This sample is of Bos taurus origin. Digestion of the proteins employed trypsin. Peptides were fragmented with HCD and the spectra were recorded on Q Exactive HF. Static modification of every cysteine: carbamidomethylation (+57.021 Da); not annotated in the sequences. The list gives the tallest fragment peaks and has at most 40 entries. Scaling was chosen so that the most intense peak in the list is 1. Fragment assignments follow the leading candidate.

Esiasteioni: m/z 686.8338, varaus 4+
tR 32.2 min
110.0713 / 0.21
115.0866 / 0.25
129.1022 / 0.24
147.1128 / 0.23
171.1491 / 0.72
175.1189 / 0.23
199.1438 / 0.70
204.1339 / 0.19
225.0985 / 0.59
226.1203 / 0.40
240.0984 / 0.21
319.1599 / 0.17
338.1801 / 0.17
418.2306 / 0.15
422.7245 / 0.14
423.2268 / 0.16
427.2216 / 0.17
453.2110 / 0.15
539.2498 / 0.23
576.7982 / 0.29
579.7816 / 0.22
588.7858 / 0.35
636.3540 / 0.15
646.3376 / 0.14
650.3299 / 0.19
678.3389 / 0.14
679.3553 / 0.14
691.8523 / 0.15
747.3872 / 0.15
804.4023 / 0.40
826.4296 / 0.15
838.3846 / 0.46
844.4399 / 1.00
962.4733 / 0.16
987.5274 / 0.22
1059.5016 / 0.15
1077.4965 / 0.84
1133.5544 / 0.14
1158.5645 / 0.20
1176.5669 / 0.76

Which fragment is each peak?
{"844.44": "y8", "225.10": "b2", "838.38": "b15^2", "576.80": "b11^2", "129.10": "y1-H2O", "147.11": "y1", "110.07": "imm. H", "650.33": "b12^2", "204.13": "y2", "427.22": "internal PTVE", "338.18": "b3", "319.16": "y3", "423.23": "y8^2 isotope", "747.39": "y7", "691.85": "b13-H2O^2", "826.43": "y8-H2O", "418.23": "y4", "453.21": "b4", "422.72": "y8^2", "646.34": "y6"}

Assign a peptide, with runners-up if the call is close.
1. SHIDIIHGHAAFTCDPQPTVEVN[+0.9840]GK (confidence 99%)

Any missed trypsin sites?
No, none.

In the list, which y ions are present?
y1, y2, y3, y4, y6, y7 and y8.